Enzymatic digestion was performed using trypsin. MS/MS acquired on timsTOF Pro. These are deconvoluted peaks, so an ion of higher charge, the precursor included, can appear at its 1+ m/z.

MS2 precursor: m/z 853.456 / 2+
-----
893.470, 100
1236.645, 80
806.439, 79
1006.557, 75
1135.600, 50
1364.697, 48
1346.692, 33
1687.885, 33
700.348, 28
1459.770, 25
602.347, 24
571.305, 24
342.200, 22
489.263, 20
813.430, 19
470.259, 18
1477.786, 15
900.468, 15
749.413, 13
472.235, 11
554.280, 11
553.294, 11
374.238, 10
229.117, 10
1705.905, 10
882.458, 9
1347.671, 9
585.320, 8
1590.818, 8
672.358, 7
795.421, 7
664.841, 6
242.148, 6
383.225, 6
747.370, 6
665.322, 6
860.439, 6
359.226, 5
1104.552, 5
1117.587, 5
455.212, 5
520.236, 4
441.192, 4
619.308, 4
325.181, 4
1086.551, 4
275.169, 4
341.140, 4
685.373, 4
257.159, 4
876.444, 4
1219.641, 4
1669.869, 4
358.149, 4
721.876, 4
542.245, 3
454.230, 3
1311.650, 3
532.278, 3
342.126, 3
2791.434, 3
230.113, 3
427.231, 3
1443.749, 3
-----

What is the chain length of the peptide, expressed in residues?
Residue count: 15.

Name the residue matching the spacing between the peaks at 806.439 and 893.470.
Observed difference: 87.031. Matching residue: serine (S). Residue mass: 87.032.

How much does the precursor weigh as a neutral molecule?
In daltons, 1704.897, from (m/z − 1.00728) × 2.

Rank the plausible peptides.
DLLQTELSGFLDVQK
Chance of being right: 99%

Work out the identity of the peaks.
229.117 is b2, 230.113 is internal QT, 242.148 is internal LQ, 257.159 is y2-H2O, 275.169 is y2, 342.200 is b3, 374.238 is y3, 470.259 is b4, 472.235 is y4-NH3, 489.263 is y4, 553.294 is b5-H2O, 554.280 is b5-NH3, 571.305 is b5, 585.320 is y5-NH3, 602.347 is y5, 672.358 is a6, 700.348 is b6, 749.413 is y6, 795.421 is b7-H2O, 806.439 is y7, 813.430 is b7, 876.444 is y8-NH3, 882.458 is b8-H2O, 893.470 is y8, 900.468 is b8, 1006.557 is y9, 1086.551 is b10-H2O, 1104.552 is b10, 1117.587 is y10-H2O, 1135.600 is y10, 1236.645 is y11, 1346.692 is y12-H2O, 1347.671 is y12-NH3, 1364.697 is y12, 1459.770 is y13-H2O, 1477.786 is y13

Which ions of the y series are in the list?
y2, y3, y4, y5, y6, y7, y8, y9, y10, y11, y12 and y13.

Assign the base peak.
What appears at m/z 893.470 is y8, namely the last 8 residues (SGFLDVQK), charge 1+.

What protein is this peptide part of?
Protein S100-A1 (S100a1, P56565), residues 36 to 50.